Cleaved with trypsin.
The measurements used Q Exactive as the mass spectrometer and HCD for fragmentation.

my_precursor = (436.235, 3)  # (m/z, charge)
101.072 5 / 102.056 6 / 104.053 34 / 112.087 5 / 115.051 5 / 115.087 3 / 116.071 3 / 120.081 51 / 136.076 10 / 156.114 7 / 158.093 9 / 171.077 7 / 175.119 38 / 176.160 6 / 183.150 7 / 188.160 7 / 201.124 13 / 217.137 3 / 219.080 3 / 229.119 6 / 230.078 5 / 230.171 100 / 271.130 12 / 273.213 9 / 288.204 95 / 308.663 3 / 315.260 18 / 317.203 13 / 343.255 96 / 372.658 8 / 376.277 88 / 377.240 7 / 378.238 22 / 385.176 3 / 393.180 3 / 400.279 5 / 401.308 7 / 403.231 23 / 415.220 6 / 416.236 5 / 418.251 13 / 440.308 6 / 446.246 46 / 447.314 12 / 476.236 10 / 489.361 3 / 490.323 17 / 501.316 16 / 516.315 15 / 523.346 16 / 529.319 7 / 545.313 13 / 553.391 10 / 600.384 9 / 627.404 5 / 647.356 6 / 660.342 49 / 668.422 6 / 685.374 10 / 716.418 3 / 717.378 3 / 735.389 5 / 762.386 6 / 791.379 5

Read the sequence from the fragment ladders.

Converting the precursor at m/z 436.235 (3+) to neutral mass gives 1305.683 Da.

y series, read from the C-terminus, starting from water plus a proton (19.018):
y1 175.119: +156.101 = R
y2 288.204: +113.085 = L/I
y3 403.231: +115.027 = D
y4 516.315: +113.084 = L/I
y5 647.356: +131.041 = M
y6 762.386: +115.030 = D
The last y ion falls 544.30 short of MH+, which corresponds to tentatively E + W, after taking off the terminal +229.16, order unknown

b ladder from the N-terminus, baseline proton = 1.007:
b1 317.203: +316.196 = S with the terminal +229.16
b2 446.246: +129.043 = E
b3 545.313: +99.067 = V
b4 660.342: +115.029 = D
b5 791.379: +131.037 = M

The peptide (tmt)-SEVDMLDIR is the match, with a theoretical mass of 1305.680 Da. These steps cannot tell L from I.

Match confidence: 99%
Explained peaks:
imm. E 102.056
imm. M 104.053
imm. R-NH3 112.087
y1-NH3 158.093
y1 175.119
whole tag 230.171
y2 288.204
b1 317.203
y3 403.231
a2 418.251
b2 446.246
y4 516.315
b3 545.313
y5 647.356
b4 660.342
y6 762.386
b5 791.379